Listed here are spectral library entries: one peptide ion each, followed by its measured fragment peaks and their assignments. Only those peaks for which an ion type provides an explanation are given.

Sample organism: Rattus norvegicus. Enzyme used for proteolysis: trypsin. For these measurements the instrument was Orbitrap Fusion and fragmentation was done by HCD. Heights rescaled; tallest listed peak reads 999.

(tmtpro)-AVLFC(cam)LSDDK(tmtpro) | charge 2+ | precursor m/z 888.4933
120.081	57	immonium F
246.127	20	int(C(cam)L-28)
274.121	21	int(C(cam)L)
305.214	314	tag ion
308.106	26	int(FC(cam))
348.256	250	a1
376.251	999	b1
421.190	42	int(LFC(cam))
447.324	133	a2
451.320	441	y1
475.320	731	b2
560.409	45	a3
566.346	193	y2
588.404	466	b3
681.372	74	y3
707.477	59	a4
735.472	156	b4
768.406	147	y4
867.507	48	a5
881.489	66	y5
895.502	133	b5
1008.586	40	b6
1041.519	79	y6
1188.585	67	y7
1210.643	50	b8
1301.666	49	y8
1325.673	53	b9
1400.742	25	y9
Conf.: firm